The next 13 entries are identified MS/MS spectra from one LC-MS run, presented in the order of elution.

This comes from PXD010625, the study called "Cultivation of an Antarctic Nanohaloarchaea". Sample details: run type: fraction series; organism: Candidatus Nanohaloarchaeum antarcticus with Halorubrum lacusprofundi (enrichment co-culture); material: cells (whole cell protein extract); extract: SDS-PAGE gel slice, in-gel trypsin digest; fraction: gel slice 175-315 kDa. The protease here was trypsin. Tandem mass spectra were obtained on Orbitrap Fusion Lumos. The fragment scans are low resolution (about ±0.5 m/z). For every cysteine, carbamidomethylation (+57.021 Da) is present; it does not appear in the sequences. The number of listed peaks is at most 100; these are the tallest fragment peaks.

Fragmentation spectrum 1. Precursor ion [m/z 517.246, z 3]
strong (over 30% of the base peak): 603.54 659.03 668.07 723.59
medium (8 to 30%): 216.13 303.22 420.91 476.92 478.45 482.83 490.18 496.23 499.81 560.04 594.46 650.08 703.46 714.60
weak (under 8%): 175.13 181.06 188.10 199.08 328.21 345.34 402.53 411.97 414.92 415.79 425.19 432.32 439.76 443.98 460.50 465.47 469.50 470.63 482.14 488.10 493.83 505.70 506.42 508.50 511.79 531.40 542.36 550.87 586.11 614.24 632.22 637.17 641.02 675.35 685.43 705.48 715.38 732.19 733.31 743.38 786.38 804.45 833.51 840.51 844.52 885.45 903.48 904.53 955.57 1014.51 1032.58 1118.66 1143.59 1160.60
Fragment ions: y1 +R 175.13 | y2 +K 303.22 | y3 +E 432.32 | y4 +V 531.40 | y6 +TA 703.46 | y7 +H 840.51 | y7++ 420.91 | y8 +D 955.57 | y8++ 478.45 | y10++ +SY 603.54 | y11++ +E 668.07 | y12++ +Q 732.19 | b2 +SQ 216.13 | y10-H2O++ 594.46 | y11-H2O++ 659.03 | b2-NH3 199.08 | y9++ or b10++ 560.04
First choice: SQESYDHTAVEKR
Confidence in the match: confident, 99%

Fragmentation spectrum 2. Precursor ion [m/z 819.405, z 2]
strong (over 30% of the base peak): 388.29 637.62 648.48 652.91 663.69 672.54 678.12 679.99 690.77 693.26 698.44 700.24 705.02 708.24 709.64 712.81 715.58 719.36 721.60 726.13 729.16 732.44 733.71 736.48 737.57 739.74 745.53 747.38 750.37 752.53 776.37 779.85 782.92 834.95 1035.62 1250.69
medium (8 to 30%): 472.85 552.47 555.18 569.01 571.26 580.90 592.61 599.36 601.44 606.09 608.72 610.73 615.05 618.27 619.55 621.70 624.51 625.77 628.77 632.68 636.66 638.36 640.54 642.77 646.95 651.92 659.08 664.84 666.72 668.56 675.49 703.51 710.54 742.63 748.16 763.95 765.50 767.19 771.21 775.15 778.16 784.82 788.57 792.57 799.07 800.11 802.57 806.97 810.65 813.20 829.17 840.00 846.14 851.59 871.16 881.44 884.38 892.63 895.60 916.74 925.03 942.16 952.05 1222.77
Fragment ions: y6 638.36 | y8 +GG 752.53 | y9 +E 881.44 | y11 +PG 1035.62 | y13 +SK 1250.69 | y4 or b4 388.29 | parent-H2O++ 810.65
First choice: MAQGSKPGEGGHLPGSK
Confidence in the match: fairly confident, 95%

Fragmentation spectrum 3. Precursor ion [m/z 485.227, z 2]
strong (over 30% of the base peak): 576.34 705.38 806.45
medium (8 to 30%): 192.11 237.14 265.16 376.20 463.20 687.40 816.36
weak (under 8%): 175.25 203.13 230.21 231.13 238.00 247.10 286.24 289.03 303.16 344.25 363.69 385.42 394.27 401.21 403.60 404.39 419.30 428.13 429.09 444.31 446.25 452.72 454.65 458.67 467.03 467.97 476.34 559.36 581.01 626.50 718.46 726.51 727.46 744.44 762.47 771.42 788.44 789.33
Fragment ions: y1 +R 175.25 | y2 +Q 303.16 | y3 +C 463.20 | y4 +I 576.34 | y5 +E 705.38 | y6 +T 806.45 | b2 +YT 265.16 | b3 +E 394.27 | y3-NH3 446.25 | y5-H2O 687.40 | y6-H2O 788.44 | b2-H2O 247.10 | b3-H2O 376.20 | a2 237.14 | parent-H2O++ 476.34 | y6-H2O isotope 789.33
First choice: YTEICQR
Confidence in the match: confident, 99%

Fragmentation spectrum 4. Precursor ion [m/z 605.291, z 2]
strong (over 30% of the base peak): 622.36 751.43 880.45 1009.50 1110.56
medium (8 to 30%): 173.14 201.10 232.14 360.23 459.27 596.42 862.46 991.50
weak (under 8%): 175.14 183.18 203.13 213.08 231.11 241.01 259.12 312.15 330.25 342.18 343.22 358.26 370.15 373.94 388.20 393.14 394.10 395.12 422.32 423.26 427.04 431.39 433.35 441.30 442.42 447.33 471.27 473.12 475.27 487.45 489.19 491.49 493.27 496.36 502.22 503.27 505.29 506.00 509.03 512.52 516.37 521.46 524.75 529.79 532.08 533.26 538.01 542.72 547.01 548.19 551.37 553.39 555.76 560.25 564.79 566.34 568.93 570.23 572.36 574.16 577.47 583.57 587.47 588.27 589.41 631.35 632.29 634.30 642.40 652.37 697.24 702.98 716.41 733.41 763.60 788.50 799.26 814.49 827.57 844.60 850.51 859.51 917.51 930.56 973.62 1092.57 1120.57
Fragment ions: y2 +GR 232.14 | y3 +Q 360.23 | y5 +YV 622.36 | y6 +E 751.43 | y7 +E 880.45 | y8 +E 1009.50 | y8++ 505.29 | y9 +T 1110.56 | y9++ 555.76 | b2 +VT 201.10 | b5 +EEE 588.27 | y3-NH3 343.22 | y7-H2O 862.46 | y8-H2O 991.50 | y9-H2O 1092.57 | b2-H2O 183.18 | b3-H2O 312.15 | b5-H2O 570.23 | a2 173.14 | b4 or y4 459.27 | parent-H2O++ 596.42 | b5 isotope 589.41
First choice: VTEEEYVQGR
Confidence in the match: confident, 99%

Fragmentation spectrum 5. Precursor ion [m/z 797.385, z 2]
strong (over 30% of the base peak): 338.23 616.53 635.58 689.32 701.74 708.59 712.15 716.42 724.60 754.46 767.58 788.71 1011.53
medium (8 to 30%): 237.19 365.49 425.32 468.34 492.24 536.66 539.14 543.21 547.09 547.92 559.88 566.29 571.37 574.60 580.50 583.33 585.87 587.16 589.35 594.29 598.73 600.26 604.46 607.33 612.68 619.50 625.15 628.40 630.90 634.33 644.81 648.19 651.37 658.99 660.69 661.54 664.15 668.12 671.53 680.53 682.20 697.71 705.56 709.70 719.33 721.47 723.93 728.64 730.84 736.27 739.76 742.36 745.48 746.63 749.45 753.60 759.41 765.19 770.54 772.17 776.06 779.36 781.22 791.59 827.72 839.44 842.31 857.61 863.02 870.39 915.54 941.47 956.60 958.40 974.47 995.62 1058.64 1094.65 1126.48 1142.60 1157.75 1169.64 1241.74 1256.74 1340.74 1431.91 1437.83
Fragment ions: y3 +HLR 425.32 | y6 +AVE 724.60 | y7 +D 839.44 | y9 +GD 1011.53 | y10 +D 1126.48 | y11 +D 1241.74 | y12 +V 1340.74 | y13 +P 1437.83 | b4 468.34 | b5 +D 583.33 | b8 +GDD 870.39 | b9 +A 941.47 | b11 +VE 1169.64 | b2-NH3 237.19 | b5-NH3 566.29 | parent-H2O++ 788.71
First choice: RPVDDGDDAVEHLR
Confidence in the match: confident, 98%

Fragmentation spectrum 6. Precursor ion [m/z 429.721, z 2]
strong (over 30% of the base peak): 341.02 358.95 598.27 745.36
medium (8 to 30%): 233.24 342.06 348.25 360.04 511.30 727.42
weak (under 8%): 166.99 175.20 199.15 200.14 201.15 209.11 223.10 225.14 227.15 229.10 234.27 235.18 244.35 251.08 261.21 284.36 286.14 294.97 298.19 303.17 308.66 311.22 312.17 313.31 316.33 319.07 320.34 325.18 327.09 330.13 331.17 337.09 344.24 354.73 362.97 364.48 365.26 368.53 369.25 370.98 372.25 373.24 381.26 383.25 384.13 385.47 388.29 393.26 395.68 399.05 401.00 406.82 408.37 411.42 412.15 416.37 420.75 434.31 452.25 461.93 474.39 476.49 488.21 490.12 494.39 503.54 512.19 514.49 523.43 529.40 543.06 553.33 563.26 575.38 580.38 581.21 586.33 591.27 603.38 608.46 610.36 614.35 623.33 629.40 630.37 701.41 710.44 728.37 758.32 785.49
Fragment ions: y5 598.27 | y6 +F 745.36 | y6++ 373.24 | b2 +LF 261.21 | y5-H2O 580.38 | y6-H2O 727.42 | a2 233.24 | y3 or b3 348.25 | y4 or b4 511.30
First choice: LFSYNSK
Confidence in the match: fairly confident, 95%

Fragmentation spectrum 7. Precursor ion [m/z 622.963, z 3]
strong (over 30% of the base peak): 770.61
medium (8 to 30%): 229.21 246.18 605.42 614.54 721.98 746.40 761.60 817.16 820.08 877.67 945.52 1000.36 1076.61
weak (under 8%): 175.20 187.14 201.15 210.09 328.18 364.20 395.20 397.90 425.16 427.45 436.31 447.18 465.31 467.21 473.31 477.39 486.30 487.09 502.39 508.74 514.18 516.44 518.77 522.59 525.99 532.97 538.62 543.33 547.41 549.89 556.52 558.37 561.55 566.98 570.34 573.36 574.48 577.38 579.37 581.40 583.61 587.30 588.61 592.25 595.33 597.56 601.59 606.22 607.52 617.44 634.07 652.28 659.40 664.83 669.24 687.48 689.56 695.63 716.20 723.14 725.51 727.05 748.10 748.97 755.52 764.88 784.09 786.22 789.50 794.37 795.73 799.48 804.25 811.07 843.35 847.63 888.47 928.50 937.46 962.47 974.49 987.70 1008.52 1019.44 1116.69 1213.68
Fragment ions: y1 +R 175.20 | y6 659.40 | y7 +S 746.40 | y9 +AA 888.47 | y10 +G 945.52 | y11 +M 1076.61 | y12 +H 1213.68 | y13++ +D 664.83 | y14++ +N 721.98 | y15++ +P 770.61 | y16++ +V 820.08 | y17++ +D 877.67 | b2 +ID 229.21 | b3 +V 328.18 | y8-H2O 799.48 | y15-H2O++ 761.60 | a2 201.15
First choice: IDVPNDHMGAASGEIQGR
Confidence in the match: confident, 99%

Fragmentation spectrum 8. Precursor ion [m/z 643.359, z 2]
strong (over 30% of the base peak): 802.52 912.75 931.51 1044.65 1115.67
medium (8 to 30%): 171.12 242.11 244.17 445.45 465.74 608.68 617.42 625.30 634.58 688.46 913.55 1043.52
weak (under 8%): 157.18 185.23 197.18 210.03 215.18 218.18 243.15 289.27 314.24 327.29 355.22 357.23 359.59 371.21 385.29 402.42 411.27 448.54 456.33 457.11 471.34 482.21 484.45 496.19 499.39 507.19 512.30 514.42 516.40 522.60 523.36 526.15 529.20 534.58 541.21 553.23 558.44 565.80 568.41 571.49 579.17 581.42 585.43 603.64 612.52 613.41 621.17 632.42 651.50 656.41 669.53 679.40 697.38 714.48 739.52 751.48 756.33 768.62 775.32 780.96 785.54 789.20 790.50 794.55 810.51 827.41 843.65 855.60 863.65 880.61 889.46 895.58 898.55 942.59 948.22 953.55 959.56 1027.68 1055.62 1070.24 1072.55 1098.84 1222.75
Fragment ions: y2 +AK 218.18 | y3 +A 289.27 | y4 +L 402.42 | y5 +N 516.40 | y6 +T 617.42 | y7 +A 688.46 | y8 +N 802.52 | y9 +E 931.51 | y10 +L 1044.65 | y11 +A 1115.67 | b2 +AV 171.12 | b3 +A 242.11 | b4 +L 355.22 | b5 +E 484.45 | b7 +NA 669.53 | y4-NH3 385.29 | y5-NH3 499.39 | b6-NH3 581.42 | b7-H2O 651.50 | a4 327.29 | a5 456.33 | parent-H2O++ 634.58
First choice: AVALENATNLAAK
Confidence in the match: confident, 99%

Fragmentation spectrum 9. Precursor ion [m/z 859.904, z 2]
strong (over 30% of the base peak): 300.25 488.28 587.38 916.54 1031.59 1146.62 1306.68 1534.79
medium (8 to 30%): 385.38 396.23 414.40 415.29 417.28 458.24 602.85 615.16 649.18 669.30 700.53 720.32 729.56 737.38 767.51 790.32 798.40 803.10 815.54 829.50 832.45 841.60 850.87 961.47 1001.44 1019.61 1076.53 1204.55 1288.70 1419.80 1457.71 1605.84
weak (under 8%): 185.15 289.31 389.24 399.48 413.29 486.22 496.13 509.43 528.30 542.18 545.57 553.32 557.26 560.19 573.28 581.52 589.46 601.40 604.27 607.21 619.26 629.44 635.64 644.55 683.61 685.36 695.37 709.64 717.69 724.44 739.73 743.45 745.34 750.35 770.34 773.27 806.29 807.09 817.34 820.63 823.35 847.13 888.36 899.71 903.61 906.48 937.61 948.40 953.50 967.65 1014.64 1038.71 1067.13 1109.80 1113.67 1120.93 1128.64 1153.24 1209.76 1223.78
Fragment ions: y2 +NR 289.31 | y3 +Q 417.28 | y4 +A 488.28 | y5 +V 587.38 | y6 +L 700.53 | y7 +E 829.50 | y7++ 415.29 | y8 +S 916.54 | y9 +D 1031.59 | y10 +D 1146.62 | y11 +C 1306.68 | y12 +L 1419.80 | y13 +D 1534.79 | y14 +A 1605.84 | b2 +IA 185.15 | b3 +D 300.25 | b4 +L 413.29 | b5 +C 573.28 | b9 1019.61 | y9-NH3 1014.64 | y10-H2O 1128.64 | y11-H2O 1288.70 | b9-H2O 1001.44 | a4 385.38 | parent-H2O++ 850.87
First choice: IADLCDDSELVAQNR
Confidence in the match: confident, 99%

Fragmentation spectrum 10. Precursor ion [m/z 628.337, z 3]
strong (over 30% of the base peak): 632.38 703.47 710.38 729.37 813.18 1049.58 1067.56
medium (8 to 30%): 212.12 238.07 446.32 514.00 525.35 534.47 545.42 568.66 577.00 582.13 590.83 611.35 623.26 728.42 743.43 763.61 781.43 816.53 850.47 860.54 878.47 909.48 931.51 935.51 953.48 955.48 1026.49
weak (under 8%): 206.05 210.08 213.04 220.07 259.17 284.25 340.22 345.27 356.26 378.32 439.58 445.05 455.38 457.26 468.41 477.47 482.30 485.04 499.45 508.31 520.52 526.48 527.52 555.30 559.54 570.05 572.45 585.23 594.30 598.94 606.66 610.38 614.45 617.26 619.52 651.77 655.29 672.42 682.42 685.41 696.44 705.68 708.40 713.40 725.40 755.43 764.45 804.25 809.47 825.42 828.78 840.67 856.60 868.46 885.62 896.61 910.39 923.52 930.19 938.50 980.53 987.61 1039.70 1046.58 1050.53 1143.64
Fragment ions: y3 +GLR 345.27 | y4 +T 446.32 | y5 +V 545.42 | y6 +S 632.38 | y7 +A 703.47 | y8 +I 816.53 | y10 +GN 987.61 | y15++ 763.61 | y16++ +V 813.18 | b2 +EE 259.17 | b6 728.42 | b7 +P 825.42 | b8 +A 896.61 | b9 +G 953.48 | b10 +N 1067.56 | b10++ 534.47 | b11++ +I 590.83 | y6-H2O 614.45 | y7-H2O 685.41 | b3-H2O 340.22 | b5-H2O 611.35 | b8-H2O 878.47 | b9-H2O 935.51 | b10-H2O 1049.58 | b10-H2O++ 525.35 | b6-H2O or b14-H2O++ 710.38
First choice: EEVDRVPAGNIASVTGLR
Confidence in the match: confident, 99%

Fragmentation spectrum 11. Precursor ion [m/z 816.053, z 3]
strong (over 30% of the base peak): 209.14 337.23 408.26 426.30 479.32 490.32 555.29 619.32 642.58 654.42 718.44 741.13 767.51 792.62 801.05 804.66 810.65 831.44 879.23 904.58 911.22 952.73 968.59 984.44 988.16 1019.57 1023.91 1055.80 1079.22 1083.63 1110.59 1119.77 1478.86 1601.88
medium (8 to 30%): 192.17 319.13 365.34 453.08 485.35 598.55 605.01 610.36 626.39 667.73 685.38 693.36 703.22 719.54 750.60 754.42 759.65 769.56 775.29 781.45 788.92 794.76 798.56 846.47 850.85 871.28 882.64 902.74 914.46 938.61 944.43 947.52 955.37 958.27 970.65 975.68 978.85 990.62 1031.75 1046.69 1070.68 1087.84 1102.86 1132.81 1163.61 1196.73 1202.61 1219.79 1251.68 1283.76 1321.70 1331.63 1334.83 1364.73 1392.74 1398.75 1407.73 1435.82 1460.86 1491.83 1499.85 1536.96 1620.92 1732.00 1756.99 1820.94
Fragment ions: y4 490.32 | y5 +E 619.32 | y6 +V 718.44 | y7 +L 831.44 | y8 +H 968.59 | y9 +D 1083.63 | y10 +L 1196.73 | y11 +S 1283.76 | y11++ 642.58 | y12 +D 1398.75 | y13 +T 1499.85 | y13++ 750.60 | y14++ +T 801.05 | y15++ +Y 882.64 | y16 +G 1820.94 | y16++ 911.22 | y17++ +F 984.44 | y19++ +AA 1055.80 | y20++ +Q 1119.77 | b2 +AH 209.14 | b3 +Q 337.23 | b4 +A 408.26 | b5 +A 479.32 | b6 +F 626.39 | b8 +GY 846.47 | b9 +T 947.52 | b11 +TD 1163.61 | b14 +SLD 1478.86 | b17++ +HLV 914.46 | b17+++ 610.36 | y17-H2O++ 975.68 | y19-H2O++ 1046.69 | b3-H2O 319.13 | y6 isotope 719.54
First choice: AHQAAFGYTTDSLDHLVEPM(+15.99)AR
Confidence in the match: confident, 99%

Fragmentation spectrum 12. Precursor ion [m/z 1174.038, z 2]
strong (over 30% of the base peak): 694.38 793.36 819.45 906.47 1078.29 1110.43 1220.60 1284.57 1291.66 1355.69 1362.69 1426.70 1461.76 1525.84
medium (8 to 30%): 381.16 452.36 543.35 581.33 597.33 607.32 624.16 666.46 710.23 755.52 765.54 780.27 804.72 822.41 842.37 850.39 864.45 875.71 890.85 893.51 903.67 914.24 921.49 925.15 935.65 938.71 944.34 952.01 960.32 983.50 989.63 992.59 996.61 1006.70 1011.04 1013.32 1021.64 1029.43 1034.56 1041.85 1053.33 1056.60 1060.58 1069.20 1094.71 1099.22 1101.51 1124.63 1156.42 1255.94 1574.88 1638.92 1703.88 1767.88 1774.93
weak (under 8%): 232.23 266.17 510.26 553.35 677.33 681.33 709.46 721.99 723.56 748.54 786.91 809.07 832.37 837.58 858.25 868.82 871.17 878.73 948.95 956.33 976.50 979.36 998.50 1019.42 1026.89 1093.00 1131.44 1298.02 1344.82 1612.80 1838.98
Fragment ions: y2 +GR 232.23 | y5 +M(+15.99)VE 607.32 | y7 +PD 819.45 | y8 +S 906.47 | y10 +AF 1124.63 | y11 +C 1284.57 | y12 +A 1355.69 | y13 +A 1426.70 | y14 +V 1525.84 | y15 +L 1638.92 | y16 +E 1767.88 | y17 +A 1838.98 | y19++ +AD 1013.32 | y21++ +PP 1110.43 | b8 709.46 | b9 +L 822.41 | b10 +V 921.49 | b11 +A 992.59 | b10-H2O 903.67 | a8 681.33 | a10 893.51
First choice: GAPPADAELVAACAFSPDM(+15.99)VEGR
Confidence in the match: confident, 99%

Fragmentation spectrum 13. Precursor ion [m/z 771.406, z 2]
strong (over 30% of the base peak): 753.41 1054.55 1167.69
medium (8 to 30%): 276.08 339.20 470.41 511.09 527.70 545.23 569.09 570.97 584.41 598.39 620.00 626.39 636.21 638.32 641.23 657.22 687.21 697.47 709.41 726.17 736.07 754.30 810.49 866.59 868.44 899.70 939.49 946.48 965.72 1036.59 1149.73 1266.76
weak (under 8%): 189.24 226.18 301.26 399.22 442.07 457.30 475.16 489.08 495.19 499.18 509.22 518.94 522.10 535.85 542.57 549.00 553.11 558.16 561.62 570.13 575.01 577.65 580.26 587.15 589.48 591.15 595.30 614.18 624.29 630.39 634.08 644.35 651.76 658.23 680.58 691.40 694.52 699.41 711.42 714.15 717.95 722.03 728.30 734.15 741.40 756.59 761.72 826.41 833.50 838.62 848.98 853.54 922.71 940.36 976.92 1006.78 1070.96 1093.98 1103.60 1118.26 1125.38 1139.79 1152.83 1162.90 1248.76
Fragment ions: y2 +GI 189.24 | y14++ 736.07 | b4 399.22 | b6 +KA 598.39 | b7 +V 697.47 | b8 +L 810.49 | b9 +E 939.49 | b10 +D 1054.55 | b11 +L 1167.69 | b11++ 584.41 | b12 +V 1266.76 | b10-H2O 1036.59 | b11-H2O 1149.73 | b12-H2O 1248.76 | y5-H2O or b9++ 470.41 | b9 isotope 940.36
First choice: ADDPKAVLEDLVSGI
Confidence in the match: confident, 99%